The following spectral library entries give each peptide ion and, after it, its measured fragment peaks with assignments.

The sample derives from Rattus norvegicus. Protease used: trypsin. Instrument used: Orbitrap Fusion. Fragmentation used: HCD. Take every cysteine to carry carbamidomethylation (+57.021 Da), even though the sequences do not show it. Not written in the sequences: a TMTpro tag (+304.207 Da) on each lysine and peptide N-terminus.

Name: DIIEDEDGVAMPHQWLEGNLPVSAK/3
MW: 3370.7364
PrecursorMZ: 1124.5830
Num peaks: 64
155.093 5
166.061 6
173.499 11
207.124 21 internal PH-CO
230.170 20
232.177 5
233.180 8
235.119 58 internal PH
245.077 7 internal ED
252.145 13
266.125 9 internal HQ
305.214 17 intact tag
315.145 4 internal QW
360.104 4 internal DED
363.177 33 internal PHQ
388.288 6
419.238 4
420.241 53 b1
445.743 5
451.320 56 y1
480.199 5
505.330 6 a2
510.264 5
521.262 4
522.357 25 y2
533.325 36 b2
548.372 4
549.257 10 internal PHQW
596.289 13
609.389 56 y3
618.414 5 a3
645.823 8
646.409 35 b3
662.340 6 internal PHQWL
681.341 4
681.843 4
695.441 6
708.457 6 y4
775.452 25 b4
791.383 6 internal PHQWLE
804.508 5
805.510 100 y5
863.918 11 b13++
872.430 12
890.479 26 b5
913.949 4
918.594 12 y6
927.946 13 b14++
940.521 5 y14++
962.448 8
1019.521 9 b6
1020.987 5 b15++
1075.531 7
1089.658 14 y8
1134.547 23 b7
1191.569 22 b8
1218.700 7 y9
1227.583 4 b19++
1228.083 6 b19++ 13C
1262.644 6 a9
1290.637 18 b9
1331.784 6 y10
1361.675 28 b10
1492.716 16 b11
Probability: 99%

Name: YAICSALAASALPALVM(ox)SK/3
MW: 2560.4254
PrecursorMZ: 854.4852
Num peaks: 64
120.081 10
136.076 6 immonium Y
141.102 6
169.097 17
173.500 21
175.119 7
185.128 8
212.103 9
230.170 18
233.180 9
282.181 27 internal ALP
301.096 7
305.214 23 intact tag
326.703 18
328.196 8
348.256 75
353.254 6
360.732 8
361.213 7
363.714 11
366.267 9
388.288 8
395.724 38
404.283 7
404.729 22
406.718 23
417.274 6
441.229 12
446.233 5
450.234 10
451.319 32 y1
468.277 12 b1
476.747 100
482.297 8
485.752 44
501.319 12
520.341 41 y2-H2O
538.351 8 y2
539.314 21 b2
542.294 41
548.336 6
548.372 7
556.804 7
557.305 9
577.813 21
621.388 35 y3-CH4SO
637.383 10
641.857 6
642.358 10
652.398 37 b3
720.457 23 y4-CH4SO
806.457 13
812.429 12 b4
833.540 11 y5-CH4SO
881.450 11 b5-H2O
884.449 5
899.461 7 b5
904.577 6 y6-CH4SO
970.497 43 b6
983.620 11
1001.630 43 y7-CH4SO
1013.493 10
1083.581 18 b7
1154.618 10 b8
Probability: 99%